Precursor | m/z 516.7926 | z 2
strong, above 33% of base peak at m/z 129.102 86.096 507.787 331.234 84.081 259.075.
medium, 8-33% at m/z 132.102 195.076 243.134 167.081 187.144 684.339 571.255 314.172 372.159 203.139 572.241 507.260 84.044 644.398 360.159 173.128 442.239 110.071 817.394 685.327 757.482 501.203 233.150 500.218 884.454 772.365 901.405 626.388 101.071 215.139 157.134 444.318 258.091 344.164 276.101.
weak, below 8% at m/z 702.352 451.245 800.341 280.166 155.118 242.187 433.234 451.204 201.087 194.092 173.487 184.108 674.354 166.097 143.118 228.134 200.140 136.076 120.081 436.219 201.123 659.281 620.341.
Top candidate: QM(+15.99)LEAIKAL - 99%
Mods: oxidation on M2 | Formula: C45H81N11O14S | Calculated monoisotopic mass: 1031.5685 Da | Share of listed intensity explained: 62% | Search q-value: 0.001 | Protein match: Zinc finger protein 131 (ZNF131, P52739) | Residues: 113-121 | Organism: Homo sapiens | Precursor neutral mass: 1031.571 Da
Ion assignments: 132.102: y1, 203.139: y2, 331.234: y3, 444.318: y4, 644.398: y6, 757.482: y7, 276.101: b2, 702.352: b6, 451.245: b8++, 626.388: y6-H2O, 258.091: b2-H2O, 259.075: b2-NH3, 372.159: b3-NH3, 500.218: b4-H2O, 501.203: b4-NH3, 571.255: b5-H2O, 572.241: b5-NH3, 684.339: b6-H2O, 685.327: b6-NH3, 884.454: b8-NH3, 442.239: b8-H2O++, 101.071: a1, 674.354: a6, 507.787: prec-H2O++, 200.140: internal-KA, 201.087: internal-EA, 215.139: internal-LE-CO, 242.187: internal-IK, 243.134: internal-LE, 314.172: internal-LEA, 84.044: immonium E-H2O, 84.081: immonium K-NH3, 86.096: immonium L/I

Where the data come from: Sample species: Homo sapiens. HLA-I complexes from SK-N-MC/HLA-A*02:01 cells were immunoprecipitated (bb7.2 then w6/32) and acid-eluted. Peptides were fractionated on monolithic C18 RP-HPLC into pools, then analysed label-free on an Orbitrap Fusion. Which protease was used? None; the peptides were measured undigested. Note that the data were acquired on Orbitrap Fusion with HCD fragmentation.